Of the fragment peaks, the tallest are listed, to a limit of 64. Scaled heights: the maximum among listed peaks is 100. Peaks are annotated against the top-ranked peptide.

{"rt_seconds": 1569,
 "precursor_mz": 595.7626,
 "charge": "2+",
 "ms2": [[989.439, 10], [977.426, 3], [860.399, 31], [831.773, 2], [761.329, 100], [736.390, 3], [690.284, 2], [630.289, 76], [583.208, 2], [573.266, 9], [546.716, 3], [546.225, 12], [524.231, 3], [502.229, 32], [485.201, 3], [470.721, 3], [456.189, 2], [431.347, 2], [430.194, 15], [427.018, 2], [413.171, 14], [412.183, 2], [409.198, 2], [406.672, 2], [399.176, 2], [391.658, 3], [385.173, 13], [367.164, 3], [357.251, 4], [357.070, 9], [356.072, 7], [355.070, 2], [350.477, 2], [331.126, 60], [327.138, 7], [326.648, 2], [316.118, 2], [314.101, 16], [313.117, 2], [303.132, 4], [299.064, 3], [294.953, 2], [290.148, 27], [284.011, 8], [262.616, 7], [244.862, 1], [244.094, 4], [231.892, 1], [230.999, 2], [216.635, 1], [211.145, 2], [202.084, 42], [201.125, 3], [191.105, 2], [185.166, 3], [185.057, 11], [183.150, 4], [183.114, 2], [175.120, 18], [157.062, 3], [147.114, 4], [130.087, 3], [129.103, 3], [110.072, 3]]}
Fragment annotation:
m/z 175.12: y(1)
m/z 185.06: b(2)-NH3
m/z 202.08: b(2)
m/z 244.09: int(NE)
m/z 290.15: y(2)
m/z 303.13: a(3)
m/z 313.12: b(3)-H2O
m/z 314.10: b(3)-NH3
m/z 331.13: b(3)
m/z 412.18: b(4)-H2O
m/z 413.17: b(4)-NH3
m/z 430.19: b(4)
m/z 485.20: y(4)-NH3
m/z 502.23: y(4)
m/z 573.27: y(5)
m/z 630.29: y(6)
m/z 761.33: y(7)
m/z 860.40: y(8)
m/z 989.44: y(9)
Peptide: SNEVMGAPDDR
Estimated probability: 0.99
PTMs: none
Elemental formula: C46H75N15O20S
Mass error: +6.1 ppm
Share of listed intensity explained: 75%
Backbone bonds with an ion: 8 of 10

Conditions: Source organism: Homo sapiens. The fragments were produced by HCD.